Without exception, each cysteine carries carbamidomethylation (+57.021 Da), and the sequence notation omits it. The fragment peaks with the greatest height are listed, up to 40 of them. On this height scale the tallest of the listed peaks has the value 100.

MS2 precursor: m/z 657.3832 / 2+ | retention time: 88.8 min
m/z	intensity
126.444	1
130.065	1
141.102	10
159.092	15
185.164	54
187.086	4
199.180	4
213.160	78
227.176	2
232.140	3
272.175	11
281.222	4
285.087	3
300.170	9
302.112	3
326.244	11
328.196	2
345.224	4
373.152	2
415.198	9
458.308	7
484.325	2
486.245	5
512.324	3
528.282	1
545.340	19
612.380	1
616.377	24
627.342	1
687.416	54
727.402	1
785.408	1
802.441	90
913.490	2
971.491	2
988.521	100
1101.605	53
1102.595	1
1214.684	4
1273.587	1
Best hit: VLLWDAASLLRG
P(correct): 99%
Not ruled out: none
Theoretical neutral mass: 1312.7503 Da; Error: +1.2 ppm; Share of listed intensity explained: 95%; Backbone bonds with an ion: 10 of 11; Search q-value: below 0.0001; Protein: Peroxin-7 (SMACR_00888, A0A8S8ZPW1); Position in protein: 353-364; Taxon: Sordaria macrospora; Observed mass: 1312.752 Da; Order not shown by the fragments: R11-G12
Peak annotations: y(2) at 232.140; y(3) at 345.224; y(4) at 458.308; y(5) at 545.340; y(6) at 616.377; y(7) at 687.416; y(8) at 802.441; y(9) at 988.521; y(10) at 1101.605; y(11) at 1214.684; b(2) at 213.160; b(3) at 326.244; b(4) at 512.324; y(3)-NH3 at 328.196; y(8)-NH3 at 785.408; y(9)-NH3 at 971.491; y(9)-NH3++ at 486.245; a(2) at 185.164; a(4) at 484.325; int. LL-CO at 199.180; int. LL at 227.176; int. LW-CO at 272.175; int. LW at 300.170; int. WD at 302.112; int. WDA at 373.152; int. LWD at 415.198; int. LLWD at 528.282; W immonium at 159.092

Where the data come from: Species: Sordaria macrospora. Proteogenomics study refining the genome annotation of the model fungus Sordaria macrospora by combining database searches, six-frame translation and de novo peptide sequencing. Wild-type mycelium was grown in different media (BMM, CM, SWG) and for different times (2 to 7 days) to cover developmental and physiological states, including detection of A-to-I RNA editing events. Sample conditions: strain: R19027 (wild type); genotype: wild type; genome: PRJNA391581; material: mycelium; time: 7 days; medium: BMM liquid medium; method: trypsin digestion, pH 8. The peptides result from digestion with trypsin.